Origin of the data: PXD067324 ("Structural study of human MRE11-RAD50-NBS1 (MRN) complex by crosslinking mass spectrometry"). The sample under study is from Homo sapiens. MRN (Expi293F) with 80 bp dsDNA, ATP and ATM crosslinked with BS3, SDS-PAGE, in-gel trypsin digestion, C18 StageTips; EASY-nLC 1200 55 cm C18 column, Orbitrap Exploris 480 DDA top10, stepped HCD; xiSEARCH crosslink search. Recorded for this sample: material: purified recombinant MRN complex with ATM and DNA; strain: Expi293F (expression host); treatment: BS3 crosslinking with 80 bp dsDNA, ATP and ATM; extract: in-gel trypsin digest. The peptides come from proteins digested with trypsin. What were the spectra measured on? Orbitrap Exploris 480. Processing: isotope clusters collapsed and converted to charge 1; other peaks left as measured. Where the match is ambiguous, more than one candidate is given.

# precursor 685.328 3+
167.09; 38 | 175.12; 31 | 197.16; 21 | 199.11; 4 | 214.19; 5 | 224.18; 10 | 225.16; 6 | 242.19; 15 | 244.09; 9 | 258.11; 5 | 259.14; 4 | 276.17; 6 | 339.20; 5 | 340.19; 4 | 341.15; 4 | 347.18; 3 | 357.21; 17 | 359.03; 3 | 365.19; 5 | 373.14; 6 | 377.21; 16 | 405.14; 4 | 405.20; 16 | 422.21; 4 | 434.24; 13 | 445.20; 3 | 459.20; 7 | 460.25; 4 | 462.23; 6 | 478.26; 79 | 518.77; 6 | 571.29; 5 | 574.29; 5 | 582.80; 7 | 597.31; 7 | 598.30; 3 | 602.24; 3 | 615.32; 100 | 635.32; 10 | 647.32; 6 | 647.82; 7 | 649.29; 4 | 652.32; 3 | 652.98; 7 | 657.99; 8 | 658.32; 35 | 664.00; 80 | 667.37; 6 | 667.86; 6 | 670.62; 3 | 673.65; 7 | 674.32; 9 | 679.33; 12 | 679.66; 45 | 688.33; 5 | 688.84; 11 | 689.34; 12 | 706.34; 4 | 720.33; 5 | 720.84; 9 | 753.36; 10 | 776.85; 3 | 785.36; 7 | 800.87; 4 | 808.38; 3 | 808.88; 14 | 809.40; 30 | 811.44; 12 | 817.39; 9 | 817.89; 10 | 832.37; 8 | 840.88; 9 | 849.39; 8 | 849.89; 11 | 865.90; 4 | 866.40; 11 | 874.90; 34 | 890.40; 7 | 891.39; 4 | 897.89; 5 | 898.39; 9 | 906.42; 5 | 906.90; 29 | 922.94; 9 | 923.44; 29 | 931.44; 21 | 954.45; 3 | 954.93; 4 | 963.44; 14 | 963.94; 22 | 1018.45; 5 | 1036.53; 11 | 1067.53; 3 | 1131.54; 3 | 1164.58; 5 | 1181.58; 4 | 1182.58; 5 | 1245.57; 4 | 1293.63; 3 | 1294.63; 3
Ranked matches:
1. KLDQEM(ox)EQLNH(cam)HTTTR 90%
Modifications: oxidation on M6 and carbamidomethylation on H11 | Molecular formula: C83H136N28O31S | Explained intensity: 75% | Protein match: DNA repair protein RAD50 (RAD50, Q92878) | Protein positions: 520-535 | Precursor neutral mass: 2052.962 Da | Order not shown by the fragments: none
Assigned peaks:
615.32: y5
664.00: parent-CH4SO(3+)
478.26: y4
679.66: parent-NH3(3+)
874.90: y14-CH4SO(2+)
175.12: y1
809.40: y6
906.90: y14(2+)
923.44: y7
963.94: y15(2+)+i
931.44: y15-CH4SO(2+)
357.21: b3
377.21: y3
405.20: y6(2+)
242.19: b2
963.44: y15(2+)
679.33: parent-H2O(3+)
689.34: y11-CH4SO(2+)+i
849.89: y13(2+)+i
688.84: y11-CH4SO(2+)
1036.53: y8
817.89: y13-CH4SO(2+)+i
753.36: y12-CH4SO(2+)
224.18: b2-H2O
840.88: y13-NH3(2+)
244.09: internal DQ
898.39: y14-NH3(2+)
817.39: y13-CH4SO(2+)
720.84: y11(2+)
849.39: y13(2+)
597.31: y5-H2O
890.40: b7
582.80: y9(2+)
785.36: y12(2+)
647.82: y10(2+)+i
462.23: y7(2+)
373.14: internal DQE
225.16: b2-NH3
518.77: y8(2+)
647.32: y10(2+)
276.17: y2
258.11: internal QE
574.29: y9-NH3(2+)
906.42: y7-NH3
1164.58: y9
1018.45: b8
897.89: y14-H2O(2+)
214.19: a2
720.33: b11(2+)
1182.58: b10-CH4SO+i
339.20: b3-H2O
259.14: y2-NH3
460.25: y4-H2O
954.93: y15-NH3(2+)
340.19: b3-NH3
1245.57: b10
422.21: internal LNH(cam)
1181.58: b10-CH4SO
405.14: internal QEM(ox)
1294.63: y10+i
954.45: b8-CH4SO
598.30: y5-NH3
1293.63: y10
1131.54: b9
1067.53: b9-CH4SO